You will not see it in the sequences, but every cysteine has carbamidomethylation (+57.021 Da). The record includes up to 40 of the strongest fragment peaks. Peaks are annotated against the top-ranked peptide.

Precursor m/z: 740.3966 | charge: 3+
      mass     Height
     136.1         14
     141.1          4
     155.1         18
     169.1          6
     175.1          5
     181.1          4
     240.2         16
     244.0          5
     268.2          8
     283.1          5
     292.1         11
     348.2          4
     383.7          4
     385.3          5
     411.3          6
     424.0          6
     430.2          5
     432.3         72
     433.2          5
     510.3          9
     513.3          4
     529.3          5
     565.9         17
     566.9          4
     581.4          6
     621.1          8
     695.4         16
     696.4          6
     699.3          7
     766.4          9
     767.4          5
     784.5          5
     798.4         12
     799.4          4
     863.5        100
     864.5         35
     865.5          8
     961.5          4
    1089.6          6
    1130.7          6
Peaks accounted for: 136.1 is immonium Y, 175.1 is y1, 348.2 is y6^2, 383.7 is y7^2, 385.3 is b4, 411.3 is y3, 432.3 is y8^2, 510.3 is y4, 513.3 is b5, 565.9 is y11^2, 581.4 is y5, 621.1 is y12-H2O^2, 695.4 is y6, 696.4 is y6 isotope, 699.3 is b6, 766.4 is y7, 767.4 is y7 isotope, 798.4 is b7, 799.4 is b7 isotope, 863.5 is y8, 864.5 is y8 isotope, 961.5 is b8, 1089.6 is b9, 1130.7 is y11
Peptide: IGVDQWVYQPGIPANAVHVR
Probability: 0.99
Modified residues: none; Chemical formula: C102H155N29O27; Cleavages seen: 13 of 19; Measured neutral mass: 2218.168 Da; Residues whose order the peaks leave open: I1-D4, P10-I12, H18-V19

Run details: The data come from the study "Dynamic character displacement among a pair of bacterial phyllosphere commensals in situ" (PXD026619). Organisms in this study: Rhizobium sp. Leaf68 and Sphingomonas sp. Leaf257. Cell pellets lysed in urea with sonication, reduced, alkylated, trypsin digested, C18 desalted; analysed by nanoUPLC on Orbitrap Fusion Tribrid, 3% ACN/0.1% FA resolubilization. Digestion of the proteins employed trypsin. Instrument used: Orbitrap Fusion. Fragmentation used: HCD. Fragment m/z values are accurate only to about 0.5.